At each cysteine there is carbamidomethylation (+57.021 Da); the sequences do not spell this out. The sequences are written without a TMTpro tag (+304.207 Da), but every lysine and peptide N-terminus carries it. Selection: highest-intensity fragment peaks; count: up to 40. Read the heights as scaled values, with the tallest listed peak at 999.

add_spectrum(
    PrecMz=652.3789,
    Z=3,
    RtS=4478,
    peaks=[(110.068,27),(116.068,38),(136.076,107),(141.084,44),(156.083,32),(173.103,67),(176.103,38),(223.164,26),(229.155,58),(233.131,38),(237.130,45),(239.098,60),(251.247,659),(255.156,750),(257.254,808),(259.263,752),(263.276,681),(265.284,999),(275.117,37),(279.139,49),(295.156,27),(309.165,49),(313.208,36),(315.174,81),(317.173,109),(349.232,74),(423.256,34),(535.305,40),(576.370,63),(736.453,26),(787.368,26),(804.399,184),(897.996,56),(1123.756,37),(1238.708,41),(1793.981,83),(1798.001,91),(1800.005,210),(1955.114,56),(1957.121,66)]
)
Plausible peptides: {"TEALKPYASGGPR": "50%", "anything else": "50%"}
Precursor neutral mass: 1954.115 Da
Assignments: y5 2+ (237.130), y8 (804.399), b2 (535.305), b5 2+ (576.370), y8-NH3 (787.368), p (1955.114), immonium Y (136.076)

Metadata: organism=Cricetulus griseus. Sample details: run type: fraction series; strain: CHO-K1 GS; material: cells; extract: tryptic peptides, high pH reversed-phase fraction; fraction: fraction 3. Proteins were proteolysed with trypsin. Acquired on timsTOF Pro.